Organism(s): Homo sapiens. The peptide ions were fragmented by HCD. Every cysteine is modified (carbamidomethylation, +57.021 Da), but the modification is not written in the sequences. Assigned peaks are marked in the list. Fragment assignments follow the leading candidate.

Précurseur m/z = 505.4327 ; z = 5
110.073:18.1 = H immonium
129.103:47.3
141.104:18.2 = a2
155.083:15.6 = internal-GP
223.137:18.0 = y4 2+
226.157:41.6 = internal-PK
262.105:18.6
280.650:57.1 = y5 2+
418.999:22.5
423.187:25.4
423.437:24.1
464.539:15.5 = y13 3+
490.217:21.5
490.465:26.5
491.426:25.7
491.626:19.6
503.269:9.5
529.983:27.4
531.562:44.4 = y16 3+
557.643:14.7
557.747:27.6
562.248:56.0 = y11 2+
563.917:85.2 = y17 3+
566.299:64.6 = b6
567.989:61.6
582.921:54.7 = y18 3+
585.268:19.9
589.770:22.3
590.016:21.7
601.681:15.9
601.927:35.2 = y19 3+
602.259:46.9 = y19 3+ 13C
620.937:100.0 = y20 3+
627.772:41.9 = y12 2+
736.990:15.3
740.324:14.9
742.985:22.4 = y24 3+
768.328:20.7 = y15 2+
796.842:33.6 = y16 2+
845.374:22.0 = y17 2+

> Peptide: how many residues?
Length: 27 residues.

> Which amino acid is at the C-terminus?
It is glycine (G).

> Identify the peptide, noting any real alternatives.
APKPDGPGGGPGGSHMGGNYGDDRRGG (prob. 99%)

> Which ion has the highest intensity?
m/z 620.937: y20 3+, the last 20 residues (GGGPGGSHMGGNYGDDRRGG), charge 3+.

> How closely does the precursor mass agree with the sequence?
Calculation gives m/z 505.4294, hence an error of +6.6 ppm.

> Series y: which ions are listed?
y4, y5, y11, y12, y13, y15, y16, y17, y18, y19, y20 and y24.

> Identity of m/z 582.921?
m/z 582.921 is due to y18 3+, that is, the last 18 residues (GPGGSHMGGNYGDDRRGG), charge 3+.